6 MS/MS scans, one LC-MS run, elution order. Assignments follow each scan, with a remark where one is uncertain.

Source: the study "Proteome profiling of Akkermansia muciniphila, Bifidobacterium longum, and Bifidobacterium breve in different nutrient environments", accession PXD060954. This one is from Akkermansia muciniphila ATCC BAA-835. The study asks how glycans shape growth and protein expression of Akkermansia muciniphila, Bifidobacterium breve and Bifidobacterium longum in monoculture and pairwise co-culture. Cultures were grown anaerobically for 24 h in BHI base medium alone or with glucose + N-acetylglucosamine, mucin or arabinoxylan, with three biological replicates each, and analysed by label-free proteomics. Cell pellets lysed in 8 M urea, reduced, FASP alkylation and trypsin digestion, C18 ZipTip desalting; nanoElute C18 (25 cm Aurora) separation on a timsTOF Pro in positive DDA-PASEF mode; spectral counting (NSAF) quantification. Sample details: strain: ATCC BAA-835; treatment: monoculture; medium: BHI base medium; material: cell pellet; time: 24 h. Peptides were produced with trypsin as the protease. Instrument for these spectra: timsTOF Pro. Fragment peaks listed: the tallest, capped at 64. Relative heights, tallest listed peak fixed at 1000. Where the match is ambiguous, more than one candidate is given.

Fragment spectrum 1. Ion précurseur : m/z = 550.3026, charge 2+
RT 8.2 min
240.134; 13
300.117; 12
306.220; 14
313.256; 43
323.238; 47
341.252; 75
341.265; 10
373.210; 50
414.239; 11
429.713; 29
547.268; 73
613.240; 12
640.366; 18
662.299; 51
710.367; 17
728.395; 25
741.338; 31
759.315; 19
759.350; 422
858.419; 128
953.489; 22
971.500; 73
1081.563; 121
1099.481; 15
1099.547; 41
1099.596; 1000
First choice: KLVPDSSPEK
Conf.: 99%
Other contenders: nothing close
Identified fragments:
300.12 internal PDS
313.26 a3
323.24 b3-H2O
341.25 b3
373.21 y3
429.71 y8²⁺
547.27 y5
640.37 b6
662.30 y6
710.37 b7-NH3
741.34 y7-H2O
759.35 y7
858.42 y8
953.49 b9
971.50 y9
1099.60 prec

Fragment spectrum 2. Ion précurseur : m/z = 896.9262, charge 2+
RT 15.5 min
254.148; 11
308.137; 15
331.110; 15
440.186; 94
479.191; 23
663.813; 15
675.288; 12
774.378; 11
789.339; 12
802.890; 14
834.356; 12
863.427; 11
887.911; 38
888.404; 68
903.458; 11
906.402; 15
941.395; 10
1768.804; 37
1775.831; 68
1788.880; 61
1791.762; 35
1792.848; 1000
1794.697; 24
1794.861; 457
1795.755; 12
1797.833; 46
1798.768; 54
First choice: TSHNPPAPEVLDLC[Carbamidomethyl]DK
Conf.: 60%
Other contenders: nothing close
Identified fragments:
308.14 b3-H2O
440.19 b4
802.89 y14²⁺
887.91 prec-H2O²⁺
888.40 prec-NH3²⁺
1792.85 prec

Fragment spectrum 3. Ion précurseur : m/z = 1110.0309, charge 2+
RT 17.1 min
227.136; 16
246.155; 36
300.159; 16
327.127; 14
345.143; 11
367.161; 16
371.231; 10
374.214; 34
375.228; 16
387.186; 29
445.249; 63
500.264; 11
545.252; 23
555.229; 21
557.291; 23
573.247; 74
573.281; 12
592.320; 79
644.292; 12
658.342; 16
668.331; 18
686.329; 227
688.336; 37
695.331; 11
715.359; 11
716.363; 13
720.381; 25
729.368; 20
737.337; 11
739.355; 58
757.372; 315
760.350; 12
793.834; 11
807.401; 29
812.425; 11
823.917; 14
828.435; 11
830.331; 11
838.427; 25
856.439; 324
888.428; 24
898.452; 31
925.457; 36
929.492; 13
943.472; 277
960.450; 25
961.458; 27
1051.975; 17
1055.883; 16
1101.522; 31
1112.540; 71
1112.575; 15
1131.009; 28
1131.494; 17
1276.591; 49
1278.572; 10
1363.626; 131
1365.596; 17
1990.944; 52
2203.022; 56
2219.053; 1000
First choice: DLASGELAVSPENESQFAQAR
Conf.: 99%
Other contenders: nothing close
Identified fragments:
246.16 y2
300.16 b3
327.13 internal ESQ-H2O
345.14 internal ESQ
374.21 y3
387.19 b4
445.25 y4
545.25 a6
573.25 b6
592.32 y5
658.34 a7
668.33 b7-H2O
686.33 b7
720.38 y6
739.36 b8-H2O
757.37 b8
807.40 y7
823.92 y15²⁺
838.43 b9-H2O
856.44 b9
888.43 y16²⁺
925.46 b10-H2O
943.47 b10
960.45 y18²⁺
1101.52 prec-NH3²⁺
1276.59 y11
1363.63 y12
1990.94 y19
2219.05 prec

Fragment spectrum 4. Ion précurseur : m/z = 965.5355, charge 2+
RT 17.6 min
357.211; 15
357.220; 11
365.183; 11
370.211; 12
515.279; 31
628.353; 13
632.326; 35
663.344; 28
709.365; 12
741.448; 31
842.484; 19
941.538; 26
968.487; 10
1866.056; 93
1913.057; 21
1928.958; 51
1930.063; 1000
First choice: KIDSALLTM[Oxidation]PVIGNVQSK
Conf.: 90%
Other contenders: nothing close
Identified fragments:
357.21 b3
515.28 b5
628.35 b6
632.33 y6
741.45 b7
842.48 b8
941.54 y9
1930.06 prec

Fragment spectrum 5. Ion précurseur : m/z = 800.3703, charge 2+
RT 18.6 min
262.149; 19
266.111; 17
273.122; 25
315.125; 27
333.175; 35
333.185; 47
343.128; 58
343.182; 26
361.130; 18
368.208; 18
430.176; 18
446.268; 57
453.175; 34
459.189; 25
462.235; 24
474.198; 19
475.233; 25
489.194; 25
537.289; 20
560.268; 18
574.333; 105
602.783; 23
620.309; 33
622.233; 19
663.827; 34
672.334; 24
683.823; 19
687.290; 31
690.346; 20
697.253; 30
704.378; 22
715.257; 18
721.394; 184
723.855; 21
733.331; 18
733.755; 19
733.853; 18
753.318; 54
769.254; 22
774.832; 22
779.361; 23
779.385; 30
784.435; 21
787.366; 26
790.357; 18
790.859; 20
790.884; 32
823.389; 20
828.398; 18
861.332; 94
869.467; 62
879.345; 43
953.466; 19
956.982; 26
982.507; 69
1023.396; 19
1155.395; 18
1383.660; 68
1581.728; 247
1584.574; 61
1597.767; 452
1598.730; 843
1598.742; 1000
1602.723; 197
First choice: ESGSQENFFQLASR
Conf.: 99%
Other contenders: nothing close
Identified fragments:
262.15 y2
333.19 y3
343.13 b4-H2O
361.13 b4
446.27 y4
489.19 b5
574.33 y5
620.31 y10²⁺
663.83 y11²⁺
683.82 y12-NH3²⁺
704.38 y6-NH3
715.26 b7-NH3
721.39 y6
861.33 b8-H2O
879.35 b8
982.51 y8
1383.66 y12

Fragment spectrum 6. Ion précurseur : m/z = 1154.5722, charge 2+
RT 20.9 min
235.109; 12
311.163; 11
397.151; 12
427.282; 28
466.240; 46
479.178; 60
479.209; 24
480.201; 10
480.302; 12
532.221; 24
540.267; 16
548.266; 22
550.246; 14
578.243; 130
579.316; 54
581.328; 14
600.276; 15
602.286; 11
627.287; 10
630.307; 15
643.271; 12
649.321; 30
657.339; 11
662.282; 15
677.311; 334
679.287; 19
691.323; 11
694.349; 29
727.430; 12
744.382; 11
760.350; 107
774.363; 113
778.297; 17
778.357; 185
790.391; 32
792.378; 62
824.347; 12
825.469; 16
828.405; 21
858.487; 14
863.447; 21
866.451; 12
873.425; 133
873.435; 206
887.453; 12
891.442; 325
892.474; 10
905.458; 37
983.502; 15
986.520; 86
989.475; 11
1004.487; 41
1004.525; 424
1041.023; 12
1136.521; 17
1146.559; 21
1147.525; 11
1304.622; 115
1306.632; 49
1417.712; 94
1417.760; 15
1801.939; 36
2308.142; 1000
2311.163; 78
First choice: VEDYAVTILPAGGNDVDLYQR
Conf.: 99%
Other contenders: nothing close
Identified fragments:
235.11 internal YA
466.24 y3
479.18 internal EDYA
550.25 a5
578.24 b5
649.32 a6
677.31 b6
694.35 y5
760.35 b7-H2O
778.36 b7
863.45 a8
873.44 b8-H2O
891.44 b8
892.47 y17-H2O²⁺
986.52 b9-H2O
1004.53 b9
1136.52 y10
1304.62 y12
1417.71 y13
1801.94 y17
2308.14 prec